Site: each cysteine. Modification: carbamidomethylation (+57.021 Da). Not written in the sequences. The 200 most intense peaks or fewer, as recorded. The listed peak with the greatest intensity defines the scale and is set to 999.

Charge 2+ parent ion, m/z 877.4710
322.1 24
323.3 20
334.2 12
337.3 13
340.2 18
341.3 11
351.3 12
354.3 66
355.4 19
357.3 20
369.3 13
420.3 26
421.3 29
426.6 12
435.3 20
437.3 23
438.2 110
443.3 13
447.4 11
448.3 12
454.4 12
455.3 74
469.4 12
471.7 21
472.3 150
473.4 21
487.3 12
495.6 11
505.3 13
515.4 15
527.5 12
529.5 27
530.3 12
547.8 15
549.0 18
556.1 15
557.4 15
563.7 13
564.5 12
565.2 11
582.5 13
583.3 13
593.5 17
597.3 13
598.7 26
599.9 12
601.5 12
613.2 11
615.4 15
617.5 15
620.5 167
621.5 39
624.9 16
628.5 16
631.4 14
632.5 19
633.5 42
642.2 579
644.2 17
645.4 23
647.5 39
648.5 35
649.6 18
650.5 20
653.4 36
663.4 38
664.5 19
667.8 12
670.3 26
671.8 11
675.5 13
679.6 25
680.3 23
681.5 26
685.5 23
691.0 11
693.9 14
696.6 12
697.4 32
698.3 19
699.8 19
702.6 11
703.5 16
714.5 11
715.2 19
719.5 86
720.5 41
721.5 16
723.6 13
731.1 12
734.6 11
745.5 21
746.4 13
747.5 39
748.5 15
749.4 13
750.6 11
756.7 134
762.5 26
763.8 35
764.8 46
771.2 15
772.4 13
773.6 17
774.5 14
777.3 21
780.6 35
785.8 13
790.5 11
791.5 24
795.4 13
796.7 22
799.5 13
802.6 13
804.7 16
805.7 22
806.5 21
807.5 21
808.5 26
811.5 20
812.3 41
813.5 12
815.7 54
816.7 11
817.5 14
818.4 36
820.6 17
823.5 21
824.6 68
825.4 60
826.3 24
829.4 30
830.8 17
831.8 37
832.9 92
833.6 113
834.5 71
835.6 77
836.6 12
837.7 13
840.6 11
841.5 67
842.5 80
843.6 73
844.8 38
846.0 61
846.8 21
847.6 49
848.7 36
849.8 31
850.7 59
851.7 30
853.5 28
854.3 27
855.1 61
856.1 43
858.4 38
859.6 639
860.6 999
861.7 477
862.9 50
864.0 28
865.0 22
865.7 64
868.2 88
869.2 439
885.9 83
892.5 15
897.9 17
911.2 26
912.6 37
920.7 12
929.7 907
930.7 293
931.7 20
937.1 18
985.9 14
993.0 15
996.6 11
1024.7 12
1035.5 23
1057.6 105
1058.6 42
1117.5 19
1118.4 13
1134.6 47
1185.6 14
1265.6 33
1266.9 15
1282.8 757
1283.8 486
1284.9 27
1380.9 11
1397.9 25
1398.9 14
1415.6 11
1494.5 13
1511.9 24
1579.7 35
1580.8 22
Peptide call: NQNDPQKPIVGQIFR
Assignment confidence: confident, 99%
Runners-up: nothing close
Elemental formula: C77H124N24O23
Calculated mass: 1752.9271 Da
Matched intensity: 37%
Backbone bonds with an ion: 7 of 14
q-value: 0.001
Residues the ladder does not order: N1-Q2, P5-Q6, P8-I9, G11-R15
Peak assignments:
929.7,y8
1282.8,y11
642.2,y11²⁺
1283.8,y11 isotope
930.7,y8 isotope
620.5,y5
472.3,b4
756.7,y13²⁺
1057.6,y9
719.5,y6
455.3,b4-NH3
1058.6,y9 isotope
720.5,y6 isotope
621.5,y5 isotope
697.4,b6
808.5,b7-NH3
1397.9,y12
1511.9,y13
680.3,b6-NH3
473.4,b4 isotope
807.5,b7-H2O
698.3,b6 isotope
1398.9,y12 isotope

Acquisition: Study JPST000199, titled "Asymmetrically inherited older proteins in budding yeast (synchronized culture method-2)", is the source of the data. Organism: Saccharomyces cerevisiae. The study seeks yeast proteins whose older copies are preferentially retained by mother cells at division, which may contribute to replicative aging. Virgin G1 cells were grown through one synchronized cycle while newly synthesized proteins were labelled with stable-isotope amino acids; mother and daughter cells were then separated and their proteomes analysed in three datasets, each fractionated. The sample: run type: fraction series; material: daughter cells; time: one synchronized cell cycle from virgin G1 cells; fraction: 21. Peptides were produced with trypsin as the protease. These spectra were measured on LTQ Orbitrap. Fragment masses are of low resolution, good to about 0.5 m/z.